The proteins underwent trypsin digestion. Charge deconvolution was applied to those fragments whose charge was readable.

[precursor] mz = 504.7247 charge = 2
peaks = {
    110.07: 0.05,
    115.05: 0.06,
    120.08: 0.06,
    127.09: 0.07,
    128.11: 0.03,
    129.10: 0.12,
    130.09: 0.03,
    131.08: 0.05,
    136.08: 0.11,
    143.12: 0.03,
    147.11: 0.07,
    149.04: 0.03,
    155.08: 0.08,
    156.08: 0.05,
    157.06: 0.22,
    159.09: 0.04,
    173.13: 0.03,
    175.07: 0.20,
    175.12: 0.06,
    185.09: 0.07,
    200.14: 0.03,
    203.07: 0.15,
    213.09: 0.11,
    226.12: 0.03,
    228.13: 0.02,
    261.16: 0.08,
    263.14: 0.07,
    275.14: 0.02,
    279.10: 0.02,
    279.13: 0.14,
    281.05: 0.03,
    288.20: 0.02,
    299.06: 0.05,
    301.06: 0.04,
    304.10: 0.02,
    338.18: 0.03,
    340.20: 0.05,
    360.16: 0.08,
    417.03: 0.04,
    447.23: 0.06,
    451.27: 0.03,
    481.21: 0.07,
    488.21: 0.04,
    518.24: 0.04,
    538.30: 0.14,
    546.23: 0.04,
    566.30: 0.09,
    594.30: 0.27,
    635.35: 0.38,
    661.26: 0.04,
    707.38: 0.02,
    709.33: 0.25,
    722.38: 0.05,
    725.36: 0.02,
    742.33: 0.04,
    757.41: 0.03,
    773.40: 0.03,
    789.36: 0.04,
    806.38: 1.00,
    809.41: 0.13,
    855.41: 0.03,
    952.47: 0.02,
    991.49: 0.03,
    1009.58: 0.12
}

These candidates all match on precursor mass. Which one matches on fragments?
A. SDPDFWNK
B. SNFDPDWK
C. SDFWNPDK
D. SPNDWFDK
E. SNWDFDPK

A
Matched ions (b and y): 7 for A, 1 for B, 3 for C, 2 for D and 1 for E.

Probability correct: 0.99
Assignments:
y(1) 147.11
y(2) 261.16
y(3) 447.23
y(4) 594.30
y(5) 709.33
y(6) 806.38
b(2) 203.07
y(1)-H2O 129.10
y(1)-NH3 130.09
y(6)-NH3 789.36
a(2) 175.07
internal DP-CO 185.09
internal DP 213.09
internal PDF 360.16
internal PDFW 546.23
imm F 120.08
imm W 159.09